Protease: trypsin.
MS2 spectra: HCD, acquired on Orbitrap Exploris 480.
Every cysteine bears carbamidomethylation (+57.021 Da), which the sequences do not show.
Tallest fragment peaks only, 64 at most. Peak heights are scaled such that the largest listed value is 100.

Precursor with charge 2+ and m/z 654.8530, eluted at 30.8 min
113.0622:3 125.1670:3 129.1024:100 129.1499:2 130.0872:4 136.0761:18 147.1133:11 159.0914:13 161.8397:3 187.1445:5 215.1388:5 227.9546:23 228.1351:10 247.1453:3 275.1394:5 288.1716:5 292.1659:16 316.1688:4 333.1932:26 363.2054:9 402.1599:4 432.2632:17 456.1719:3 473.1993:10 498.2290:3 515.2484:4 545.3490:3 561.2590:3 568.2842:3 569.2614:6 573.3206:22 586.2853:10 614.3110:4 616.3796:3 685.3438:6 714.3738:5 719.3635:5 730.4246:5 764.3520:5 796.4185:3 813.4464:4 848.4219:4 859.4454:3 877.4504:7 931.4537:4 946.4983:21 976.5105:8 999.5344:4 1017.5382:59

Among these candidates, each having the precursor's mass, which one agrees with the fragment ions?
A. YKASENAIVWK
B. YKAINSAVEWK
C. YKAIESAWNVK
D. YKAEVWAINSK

The answer is A. For the b and y ions, the match counts are 14 for A, 9 for B, 6 for C and 7 for D.

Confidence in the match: very strong, 99%
Ions assigned:
129.1024 y1-H2O
130.0872 y1-NH3
136.0761 immonium Y
147.1133 y1
159.0914 immonium W
275.1394 b2-NH3
292.1659 b2
316.1688 y2-NH3
333.1932 y2
363.2054 b3
402.1599 int ASEN
432.2632 y3
545.3490 y4
561.2590 b5-H2O
573.3206 y10++
616.3796 y5
730.4246 y6
764.3520 b7
859.4454 b8-H2O
877.4504 b8
946.4983 y8
976.5105 b9
999.5344 y9-H2O
1017.5382 y9